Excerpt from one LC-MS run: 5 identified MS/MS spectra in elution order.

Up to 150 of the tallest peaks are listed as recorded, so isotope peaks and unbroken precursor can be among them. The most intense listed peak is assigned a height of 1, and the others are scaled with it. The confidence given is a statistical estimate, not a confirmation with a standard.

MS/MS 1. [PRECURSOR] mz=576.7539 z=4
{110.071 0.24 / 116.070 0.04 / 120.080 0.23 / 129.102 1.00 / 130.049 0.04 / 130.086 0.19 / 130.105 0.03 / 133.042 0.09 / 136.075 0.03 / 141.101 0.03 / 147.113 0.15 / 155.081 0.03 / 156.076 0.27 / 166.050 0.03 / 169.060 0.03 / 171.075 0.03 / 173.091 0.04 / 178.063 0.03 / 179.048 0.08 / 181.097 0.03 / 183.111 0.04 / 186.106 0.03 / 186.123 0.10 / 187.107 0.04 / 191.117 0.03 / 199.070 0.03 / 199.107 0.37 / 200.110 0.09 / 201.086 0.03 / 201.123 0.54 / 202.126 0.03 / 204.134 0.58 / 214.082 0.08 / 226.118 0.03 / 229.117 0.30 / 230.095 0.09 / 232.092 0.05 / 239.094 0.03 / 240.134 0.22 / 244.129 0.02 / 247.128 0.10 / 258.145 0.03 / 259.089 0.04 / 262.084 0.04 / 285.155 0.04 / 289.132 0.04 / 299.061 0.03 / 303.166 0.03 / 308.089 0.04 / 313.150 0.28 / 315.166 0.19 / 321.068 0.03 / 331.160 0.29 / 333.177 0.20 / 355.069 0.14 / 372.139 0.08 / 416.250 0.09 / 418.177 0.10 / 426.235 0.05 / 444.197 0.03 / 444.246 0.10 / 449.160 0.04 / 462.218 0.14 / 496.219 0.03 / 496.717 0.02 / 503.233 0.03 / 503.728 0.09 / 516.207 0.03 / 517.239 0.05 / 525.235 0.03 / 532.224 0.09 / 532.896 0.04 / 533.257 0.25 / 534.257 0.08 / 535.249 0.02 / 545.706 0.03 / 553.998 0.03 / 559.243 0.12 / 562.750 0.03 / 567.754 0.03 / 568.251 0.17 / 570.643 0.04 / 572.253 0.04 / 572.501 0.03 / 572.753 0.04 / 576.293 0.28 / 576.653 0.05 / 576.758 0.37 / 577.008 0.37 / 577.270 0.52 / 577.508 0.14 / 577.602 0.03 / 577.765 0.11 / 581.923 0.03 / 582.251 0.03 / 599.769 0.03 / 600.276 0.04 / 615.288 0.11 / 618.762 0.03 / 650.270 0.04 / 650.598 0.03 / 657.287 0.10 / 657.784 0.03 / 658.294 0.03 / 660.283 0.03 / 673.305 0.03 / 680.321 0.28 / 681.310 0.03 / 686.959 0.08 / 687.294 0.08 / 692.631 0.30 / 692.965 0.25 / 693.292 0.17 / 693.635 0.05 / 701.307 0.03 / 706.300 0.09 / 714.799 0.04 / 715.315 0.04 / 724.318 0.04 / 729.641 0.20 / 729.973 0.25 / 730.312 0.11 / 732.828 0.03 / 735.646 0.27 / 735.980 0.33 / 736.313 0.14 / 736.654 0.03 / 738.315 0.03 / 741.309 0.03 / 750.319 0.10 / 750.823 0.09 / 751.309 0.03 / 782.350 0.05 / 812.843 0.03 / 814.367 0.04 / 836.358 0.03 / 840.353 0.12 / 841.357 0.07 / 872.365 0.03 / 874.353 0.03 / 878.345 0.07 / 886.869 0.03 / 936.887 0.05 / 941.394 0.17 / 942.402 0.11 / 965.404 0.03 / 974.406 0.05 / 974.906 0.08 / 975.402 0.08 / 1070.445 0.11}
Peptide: VEKC(+57.02)C(+57.02)KADDKETC(+57.02)FAEEGK (confidence 0.99)
Modified residues: carbamidomethylation on C4, carbamidomethylation on C5 and carbamidomethylation on C13
Protein: Albumin (ALB, P02768)
Explained peaks:
- 120.08: immonium F
- 129.10: y1-H2O
- 130.09: y1-NH3
- 130.11: y1-H2O isotope
- 133.04: immonium C(cam)
- 147.11: y1
- 173.09: internal AE-CO
- 186.12: y2-H2O
- 187.11: y2-NH3
- 201.09: internal AE
- 201.12: a2
- 202.13: a2 isotope
- 204.13: y2
- 229.12: b2
- 240.13: internal EK-H2O
- 244.13: internal DK
- 258.15: internal EK
- 262.08: internal TC(+57.02)
- 289.13: internal KC(+57.02)
- 315.17: y3-H2O
- 321.07: internal C(+57.02)C(+57.02)
- 333.18: y3
- 418.18: internal EKC(+57.02)
- 449.16: internal KC(+57.02)C(+57.02)
- 462.22: y4
- 496.22: b8++
- 496.72: b8++ isotope
- 517.24: b4
- 533.26: y5
- 534.26: y5 isotope
- 572.25: parent-H2O++++
- 572.50: parent-NH3++++
- 572.75: parent-NH3++++ isotope
- 599.77: y10++
- 600.28: y10++ isotope
- 657.29: y11++
- 657.78: y11++ isotope
- 680.32: y6
- 692.63: y17+++
- 692.97: y17+++ isotope
- 714.80: y12++
- 724.32: b12-NH3++
- 732.83: b12++
- 735.65: y18+++
- 735.98: y18+++ isotope
- 736.31: y18+++ 2nd isotope
- 736.65: y18+++ 3rd isotope
- 741.31: y13-H2O++
- 750.32: y13++
- 750.82: y13++ isotope
- 812.84: b13++
- 814.37: y14++
- 840.35: y7
- 841.36: y7 isotope
- 941.39: y8
- 942.40: y8 isotope
- 974.41: y16++
- 974.91: y16++ isotope
- 975.40: y16++ 2nd isotope
- 1070.45: y9

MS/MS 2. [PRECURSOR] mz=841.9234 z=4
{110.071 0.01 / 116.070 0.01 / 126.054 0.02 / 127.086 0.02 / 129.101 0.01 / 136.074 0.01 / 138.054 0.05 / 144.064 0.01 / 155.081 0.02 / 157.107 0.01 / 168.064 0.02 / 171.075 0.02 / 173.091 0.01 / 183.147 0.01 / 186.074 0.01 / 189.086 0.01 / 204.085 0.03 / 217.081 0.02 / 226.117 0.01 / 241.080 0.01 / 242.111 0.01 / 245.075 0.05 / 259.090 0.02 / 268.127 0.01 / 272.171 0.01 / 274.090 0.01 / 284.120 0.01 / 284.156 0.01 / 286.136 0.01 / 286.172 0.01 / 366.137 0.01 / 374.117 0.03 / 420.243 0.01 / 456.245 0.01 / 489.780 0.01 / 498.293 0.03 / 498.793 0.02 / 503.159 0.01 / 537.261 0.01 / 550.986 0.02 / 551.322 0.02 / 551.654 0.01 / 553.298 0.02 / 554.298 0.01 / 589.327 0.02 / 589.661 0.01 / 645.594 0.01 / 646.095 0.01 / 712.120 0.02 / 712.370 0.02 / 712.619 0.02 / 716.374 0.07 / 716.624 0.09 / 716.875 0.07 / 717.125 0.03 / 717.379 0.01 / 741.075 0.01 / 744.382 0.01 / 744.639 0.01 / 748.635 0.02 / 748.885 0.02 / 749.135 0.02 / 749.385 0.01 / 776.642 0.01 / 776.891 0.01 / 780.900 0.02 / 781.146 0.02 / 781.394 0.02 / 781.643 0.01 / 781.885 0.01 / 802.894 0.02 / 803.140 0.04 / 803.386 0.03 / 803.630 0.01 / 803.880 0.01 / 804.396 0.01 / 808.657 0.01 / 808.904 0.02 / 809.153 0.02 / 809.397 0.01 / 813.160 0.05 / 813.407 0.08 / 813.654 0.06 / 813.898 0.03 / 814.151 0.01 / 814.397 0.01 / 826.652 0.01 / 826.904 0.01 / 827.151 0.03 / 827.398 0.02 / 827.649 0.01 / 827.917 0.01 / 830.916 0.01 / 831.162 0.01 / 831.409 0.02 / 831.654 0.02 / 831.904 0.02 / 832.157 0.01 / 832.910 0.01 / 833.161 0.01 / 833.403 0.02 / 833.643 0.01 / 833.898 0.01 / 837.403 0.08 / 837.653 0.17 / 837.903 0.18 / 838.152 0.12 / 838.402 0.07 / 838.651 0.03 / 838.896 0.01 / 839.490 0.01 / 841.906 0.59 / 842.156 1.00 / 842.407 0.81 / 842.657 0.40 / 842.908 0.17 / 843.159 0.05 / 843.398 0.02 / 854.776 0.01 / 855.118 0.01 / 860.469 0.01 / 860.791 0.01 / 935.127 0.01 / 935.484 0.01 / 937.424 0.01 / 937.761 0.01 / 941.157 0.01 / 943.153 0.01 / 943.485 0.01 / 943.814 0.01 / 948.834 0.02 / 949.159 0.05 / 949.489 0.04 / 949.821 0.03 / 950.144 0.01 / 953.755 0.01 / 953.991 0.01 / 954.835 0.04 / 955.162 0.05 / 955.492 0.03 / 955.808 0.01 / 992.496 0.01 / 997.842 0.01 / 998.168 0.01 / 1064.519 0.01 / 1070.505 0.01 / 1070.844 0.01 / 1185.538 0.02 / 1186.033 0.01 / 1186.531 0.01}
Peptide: DEEEPGEATGEAVREDRVTLADRGPKERPR (confidence 0.90)
Modified residues: none
Protein: Junctional sarcoplasmic reticulum protein 1 (JSRP1, Q96MG2)
Explained peaks:
- 157.11: y1-H2O
- 217.08: a2
- 245.08: b2
- 272.17: y2
- 284.12: internal EPG
- 286.17: internal TLA
- 374.12: b3
- 420.24: y7++
- 489.78: y8-NH3++
- 498.29: y8++
- 498.79: y8++ isotope
- 503.16: b4
- 550.99: y14+++
- 551.32: y14+++ isotope
- 551.65: y14+++ 2nd isotope
- 589.33: y15+++
- 589.66: y15+++ isotope
- 741.08: y19+++
- 748.64: y27++++
- 748.89: y27++++ isotope
- 749.14: y27++++ 2nd isotope
- 749.39: y27++++ 3rd isotope
- 780.90: y28++++
- 781.15: y28++++ isotope
- 781.39: y28++++ 2nd isotope
- 781.64: y28++++ 3rd isotope
- 813.16: y29++++
- 813.41: y29++++ isotope
- 813.65: y29++++ 2nd isotope
- 813.90: y29++++ 3rd isotope
- 837.40: parent-H2O++++
- 837.65: parent-NH3++++
- 837.90: parent-NH3++++ isotope
- 838.15: parent-NH3++++ 2nd isotope
- 838.40: parent-NH3++++ 3rd isotope
- 839.49: y7
- 954.84: y26+++
- 955.16: y26+++ isotope
- 955.49: y26+++ 2nd isotope
- 997.84: y27+++
- 998.17: y27+++ isotope
- 1185.54: b22++
- 1186.03: b22++ isotope
- 1186.53: b22++ 2nd isotope

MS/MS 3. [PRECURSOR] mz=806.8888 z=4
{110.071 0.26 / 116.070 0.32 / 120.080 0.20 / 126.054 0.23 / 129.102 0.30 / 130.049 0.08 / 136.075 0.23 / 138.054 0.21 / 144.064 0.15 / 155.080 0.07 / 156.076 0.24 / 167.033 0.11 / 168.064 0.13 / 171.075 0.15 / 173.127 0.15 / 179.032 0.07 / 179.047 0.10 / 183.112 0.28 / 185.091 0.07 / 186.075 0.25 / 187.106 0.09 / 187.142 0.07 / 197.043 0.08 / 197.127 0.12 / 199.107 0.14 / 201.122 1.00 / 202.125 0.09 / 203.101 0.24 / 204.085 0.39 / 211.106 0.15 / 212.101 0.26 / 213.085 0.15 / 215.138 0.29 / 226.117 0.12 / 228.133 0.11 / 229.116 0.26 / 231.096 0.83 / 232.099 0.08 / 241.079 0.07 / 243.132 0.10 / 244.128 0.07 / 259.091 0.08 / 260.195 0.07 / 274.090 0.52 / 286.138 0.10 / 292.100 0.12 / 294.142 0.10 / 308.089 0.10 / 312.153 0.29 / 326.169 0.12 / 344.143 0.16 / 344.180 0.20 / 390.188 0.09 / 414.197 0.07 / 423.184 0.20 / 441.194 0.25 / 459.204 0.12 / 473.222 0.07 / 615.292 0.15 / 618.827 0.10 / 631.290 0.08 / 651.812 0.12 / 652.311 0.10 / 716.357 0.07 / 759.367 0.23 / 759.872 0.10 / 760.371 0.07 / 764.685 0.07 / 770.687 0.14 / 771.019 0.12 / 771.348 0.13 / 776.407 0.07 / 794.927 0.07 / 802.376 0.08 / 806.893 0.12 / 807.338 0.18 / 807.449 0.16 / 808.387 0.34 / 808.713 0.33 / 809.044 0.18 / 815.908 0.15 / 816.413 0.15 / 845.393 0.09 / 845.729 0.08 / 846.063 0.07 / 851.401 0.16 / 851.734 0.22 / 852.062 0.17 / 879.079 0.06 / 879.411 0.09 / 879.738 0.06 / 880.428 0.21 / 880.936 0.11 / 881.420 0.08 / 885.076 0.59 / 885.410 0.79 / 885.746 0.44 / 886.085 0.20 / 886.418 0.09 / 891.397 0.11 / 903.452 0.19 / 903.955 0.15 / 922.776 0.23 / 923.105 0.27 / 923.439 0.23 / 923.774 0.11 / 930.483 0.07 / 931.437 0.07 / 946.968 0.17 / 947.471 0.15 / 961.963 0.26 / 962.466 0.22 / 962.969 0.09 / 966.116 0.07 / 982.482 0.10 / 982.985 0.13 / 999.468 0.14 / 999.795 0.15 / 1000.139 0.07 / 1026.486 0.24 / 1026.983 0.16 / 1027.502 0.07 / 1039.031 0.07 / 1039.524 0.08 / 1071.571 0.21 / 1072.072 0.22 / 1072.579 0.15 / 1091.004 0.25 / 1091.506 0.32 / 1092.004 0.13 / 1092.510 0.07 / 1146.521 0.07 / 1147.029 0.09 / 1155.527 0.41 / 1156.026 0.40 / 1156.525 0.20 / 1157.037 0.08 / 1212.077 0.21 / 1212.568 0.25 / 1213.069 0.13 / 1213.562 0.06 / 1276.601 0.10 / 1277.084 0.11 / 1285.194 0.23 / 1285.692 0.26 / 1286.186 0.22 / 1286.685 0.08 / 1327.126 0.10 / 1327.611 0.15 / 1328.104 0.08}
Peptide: EVTEITEIEEEYEISKHAQRESSSSASR (confidence 0.90)
Modified residues: none
Protein: Titin (TTN, Q8WZ42)
Explained peaks:
- 110.07: immonium H
- 136.08: immonium Y
- 201.12: a2
- 202.13: a2 isotope
- 211.11: b2-H2O
- 229.12: b2
- 312.15: b3-H2O
- 326.17: internal TEI-H2O
- 344.18: internal TEI
- 441.19: b4-H2O
- 459.20: b4
- 473.22: internal EITE
- 651.81: y12++
- 652.31: y12++ isotope
- 759.37: y14++
- 759.87: y14++ isotope
- 760.37: y14++ 2nd isotope
- 770.69: y20+++
- 771.02: y20+++ isotope
- 771.35: y20+++ 2nd isotope
- 802.38: b7
- 815.91: y15++
- 816.41: y15++ isotope
- 851.40: y22+++
- 851.73: y22+++ isotope
- 852.06: y22+++ 2nd isotope
- 880.43: y16++
- 880.94: y16++ isotope
- 885.08: y23+++
- 885.41: y23+++ isotope
- 885.75: y23+++ 2nd isotope
- 886.09: y23+++ 3rd isotope
- 922.78: y24+++
- 923.11: y24+++ isotope
- 923.44: y24+++ 2nd isotope
- 923.77: y24+++ 3rd isotope
- 961.96: b16++
- 962.47: b16++ isotope
- 962.97: b16++ 2nd isotope
- 999.47: y26+++
- 999.80: y26+++ isotope
- 1026.49: y18++
- 1026.98: y18++ isotope
- 1091.00: y19++
- 1091.51: y19++ isotope
- 1092.00: y19++ 2nd isotope
- 1092.51: y19++ 3rd isotope
- 1146.52: y20-H2O++
- 1147.03: y20-H2O++ isotope
- 1155.53: y20++
- 1156.03: y20++ isotope
- 1156.53: y20++ 2nd isotope
- 1157.04: y20++ 3rd isotope
- 1212.08: y21++
- 1212.57: y21++ isotope
- 1213.07: y21++ 2nd isotope
- 1213.56: y21++ 3rd isotope
- 1276.60: y22++
- 1327.13: y23++

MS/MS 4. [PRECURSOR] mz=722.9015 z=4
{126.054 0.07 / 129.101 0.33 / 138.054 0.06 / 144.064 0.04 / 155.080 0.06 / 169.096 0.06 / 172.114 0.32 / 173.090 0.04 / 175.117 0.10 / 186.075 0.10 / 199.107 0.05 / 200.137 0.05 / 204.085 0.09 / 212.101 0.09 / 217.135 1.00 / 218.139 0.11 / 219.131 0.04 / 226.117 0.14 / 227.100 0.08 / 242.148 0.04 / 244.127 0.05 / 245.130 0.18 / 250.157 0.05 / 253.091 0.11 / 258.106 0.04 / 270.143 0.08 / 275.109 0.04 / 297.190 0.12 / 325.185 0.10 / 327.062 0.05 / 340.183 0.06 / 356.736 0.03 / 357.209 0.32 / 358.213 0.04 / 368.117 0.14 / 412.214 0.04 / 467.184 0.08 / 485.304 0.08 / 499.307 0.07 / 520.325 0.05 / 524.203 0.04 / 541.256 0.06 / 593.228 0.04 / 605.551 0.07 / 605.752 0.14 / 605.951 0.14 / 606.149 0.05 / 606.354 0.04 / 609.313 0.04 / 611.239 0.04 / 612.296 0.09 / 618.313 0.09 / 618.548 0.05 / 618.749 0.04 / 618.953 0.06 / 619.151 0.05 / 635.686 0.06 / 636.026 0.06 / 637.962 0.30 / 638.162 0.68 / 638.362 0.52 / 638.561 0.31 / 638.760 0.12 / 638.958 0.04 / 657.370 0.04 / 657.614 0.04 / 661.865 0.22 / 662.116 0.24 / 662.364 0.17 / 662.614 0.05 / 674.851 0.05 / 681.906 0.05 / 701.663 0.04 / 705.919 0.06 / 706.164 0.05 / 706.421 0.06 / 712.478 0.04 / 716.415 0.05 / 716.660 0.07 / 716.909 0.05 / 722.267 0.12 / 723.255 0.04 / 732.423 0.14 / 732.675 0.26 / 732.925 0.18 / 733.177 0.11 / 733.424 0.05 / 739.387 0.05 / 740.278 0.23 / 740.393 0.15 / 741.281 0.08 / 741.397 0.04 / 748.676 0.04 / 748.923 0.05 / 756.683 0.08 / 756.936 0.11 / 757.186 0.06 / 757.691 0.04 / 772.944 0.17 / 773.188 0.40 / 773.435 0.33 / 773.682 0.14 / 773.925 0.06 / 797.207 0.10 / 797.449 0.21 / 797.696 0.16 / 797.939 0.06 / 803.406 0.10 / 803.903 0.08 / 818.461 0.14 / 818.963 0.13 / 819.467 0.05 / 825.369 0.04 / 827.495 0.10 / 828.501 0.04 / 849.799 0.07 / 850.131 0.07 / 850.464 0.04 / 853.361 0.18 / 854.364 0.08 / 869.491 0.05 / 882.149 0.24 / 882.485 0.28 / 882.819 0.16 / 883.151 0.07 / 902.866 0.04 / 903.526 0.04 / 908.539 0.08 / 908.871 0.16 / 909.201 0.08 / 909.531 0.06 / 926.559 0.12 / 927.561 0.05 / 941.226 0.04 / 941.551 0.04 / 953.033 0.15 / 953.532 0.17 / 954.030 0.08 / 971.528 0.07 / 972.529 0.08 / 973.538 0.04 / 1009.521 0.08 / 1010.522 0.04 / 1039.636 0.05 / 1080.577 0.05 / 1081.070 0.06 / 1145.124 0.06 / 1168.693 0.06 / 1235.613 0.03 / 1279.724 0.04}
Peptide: MIPGGLSEAKPATPEIQEIVDKVKPQL (confidence 0.90)
Modified residues: none
Protein: Cystatin-A (CSTA, P01040)
Explained peaks:
- 212.10: internal PGG
- 217.14: a2
- 218.14: a2 isotope
- 242.15: y2-H2O
- 245.13: b2
- 270.14: internal PAT
- 297.19: internal AKP
- 325.19: internal IPGG
- 340.18: y3-NH3
- 356.74: y6++
- 357.21: y3
- 358.21: y3 isotope
- 412.21: internal PGGLS
- 485.30: y4
- 520.33: y9++
- 541.26: internal PGGLSE
- 618.31: b13-H2O++
- 635.69: y17+++
- 636.03: y17+++ isotope
- 661.87: y25++++
- 662.12: y25++++ isotope
- 662.36: y25++++ 2nd isotope
- 662.61: y25++++ 3rd isotope
- 818.46: y14++
- 818.96: y14++ isotope
- 819.47: y14++ 2nd isotope
- 827.50: y7
- 828.50: y7 isotope
- 849.80: y24+++
- 850.13: y24+++ isotope
- 850.46: y24+++ 2nd isotope
- 882.15: y25+++
- 882.49: y25+++ isotope
- 882.82: y25+++ 2nd isotope
- 883.15: y25+++ 3rd isotope
- 908.54: y8-H2O
- 926.56: y8
- 927.56: y8 isotope
- 953.03: y17++
- 953.53: y17++ isotope
- 954.03: y17++ 2nd isotope
- 1039.64: y9
- 1168.69: y10
- 1279.72: y11-NH3

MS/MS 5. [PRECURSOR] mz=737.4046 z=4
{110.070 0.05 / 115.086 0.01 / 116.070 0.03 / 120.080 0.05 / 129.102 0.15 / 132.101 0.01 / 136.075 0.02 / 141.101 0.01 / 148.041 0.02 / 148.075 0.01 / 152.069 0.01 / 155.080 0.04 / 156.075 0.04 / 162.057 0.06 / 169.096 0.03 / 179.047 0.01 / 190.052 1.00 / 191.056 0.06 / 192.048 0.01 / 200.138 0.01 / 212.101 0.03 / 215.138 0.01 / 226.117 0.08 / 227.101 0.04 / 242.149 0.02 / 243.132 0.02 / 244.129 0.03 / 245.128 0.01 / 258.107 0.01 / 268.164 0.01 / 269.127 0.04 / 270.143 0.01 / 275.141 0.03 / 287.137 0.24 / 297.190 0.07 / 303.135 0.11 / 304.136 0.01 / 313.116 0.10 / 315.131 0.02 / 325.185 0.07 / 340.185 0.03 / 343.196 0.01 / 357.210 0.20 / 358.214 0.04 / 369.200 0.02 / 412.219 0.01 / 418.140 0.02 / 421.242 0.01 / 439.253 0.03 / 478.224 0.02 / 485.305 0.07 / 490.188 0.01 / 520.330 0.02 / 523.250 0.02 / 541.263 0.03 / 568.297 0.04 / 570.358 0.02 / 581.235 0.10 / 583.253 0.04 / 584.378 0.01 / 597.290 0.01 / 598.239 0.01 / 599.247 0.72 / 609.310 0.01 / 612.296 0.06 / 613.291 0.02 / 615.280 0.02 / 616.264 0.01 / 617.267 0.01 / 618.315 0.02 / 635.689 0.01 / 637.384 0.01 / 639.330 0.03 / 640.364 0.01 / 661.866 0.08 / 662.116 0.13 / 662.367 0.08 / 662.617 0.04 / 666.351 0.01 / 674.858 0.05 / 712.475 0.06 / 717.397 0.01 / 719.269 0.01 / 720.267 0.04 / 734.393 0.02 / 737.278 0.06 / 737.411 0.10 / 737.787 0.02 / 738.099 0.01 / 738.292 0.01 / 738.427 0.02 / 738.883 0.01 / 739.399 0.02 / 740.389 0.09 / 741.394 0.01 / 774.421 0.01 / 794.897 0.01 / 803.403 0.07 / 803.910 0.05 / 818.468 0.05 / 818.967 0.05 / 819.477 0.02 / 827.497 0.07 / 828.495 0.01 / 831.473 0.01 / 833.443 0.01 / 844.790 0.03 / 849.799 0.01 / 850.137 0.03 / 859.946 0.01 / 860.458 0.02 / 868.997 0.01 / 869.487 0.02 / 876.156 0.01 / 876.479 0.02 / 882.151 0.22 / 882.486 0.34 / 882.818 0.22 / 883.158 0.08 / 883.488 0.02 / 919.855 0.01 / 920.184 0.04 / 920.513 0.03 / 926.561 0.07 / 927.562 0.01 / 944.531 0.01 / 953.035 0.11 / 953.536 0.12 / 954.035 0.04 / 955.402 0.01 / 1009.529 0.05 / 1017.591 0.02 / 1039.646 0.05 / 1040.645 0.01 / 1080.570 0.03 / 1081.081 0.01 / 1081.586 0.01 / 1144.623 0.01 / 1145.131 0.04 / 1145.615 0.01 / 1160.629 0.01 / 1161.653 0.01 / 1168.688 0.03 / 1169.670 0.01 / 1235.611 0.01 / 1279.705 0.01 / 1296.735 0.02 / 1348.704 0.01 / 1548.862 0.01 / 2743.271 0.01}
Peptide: (+42.01)-M(+15.99)IPGGLSEAKPATPEIQEIVDKVKPQL (confidence 0.99)
Modified residues: acetylation on the N-terminus and oxidation on M1
Protein: Cystatin-A (CSTA, P01040)
Explained peaks:
- 132.10: y1
- 141.10: internal PA-CO
- 155.08: internal PG
- 162.06: a1
- 169.10: internal PA
- 190.05: b1
- 191.06: b1 isotope
- 200.14: internal AK
- 212.10: internal PGG
- 226.12: internal PQ
- 227.10: internal PE
- 242.15: y2-H2O
- 243.13: y2-NH3
- 244.13: internal DK
- 258.11: internal QE
- 268.16: internal IPG
- 270.14: internal PAT
- 275.14: a2
- 297.19: internal AKP
- 303.14: b2
- 304.14: b2 isotope
- 325.19: internal IPGG
- 340.19: y3-NH3
- 343.20: internal VDK
- 357.21: y3
- 358.21: y3 isotope
- 412.22: internal PGGLS
- 485.31: y4
- 520.33: y9++
- 584.38: y5
- 597.29: b12-NH3++
- 609.31: b6-H2O
- 635.69: y17+++
- 640.36: y11-NH3++
- 661.87: y25++++
- 662.12: y25++++ isotope
- 662.37: y25++++ 2nd isotope
- 662.62: y25++++ 3rd isotope
- 712.48: y6
- 818.47: y14++
- 818.97: y14++ isotope
- 827.50: y7
- 828.50: y7 isotope
- 849.80: y24+++
- 850.14: y24+++ isotope
- 869.00: y15++
- 882.15: y25+++
- 882.49: y25+++ isotope
- 882.82: y25+++ 2nd isotope
- 883.16: y25+++ 3rd isotope
- 919.86: y26+++
- 926.56: y8
- 927.56: y8 isotope
- 944.53: y17-NH3++
- 953.04: y17++
- 953.54: y17++ isotope
- 954.04: y17++ 2nd isotope
- 1039.65: y9
- 1040.65: y9 isotope
- 1160.63: y21++
- 1168.69: y10
- 1279.71: y11-NH3
- 1296.74: y11

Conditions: Material from Homo sapiens was analysed. Sample conditions: material: urine; clinical group: healthy; extract: endogenous peptide fraction (ultrafiltrate); fraction: fraction 7-9; method: LC-MS/MS, Q Exactive. Fragmented using HCD.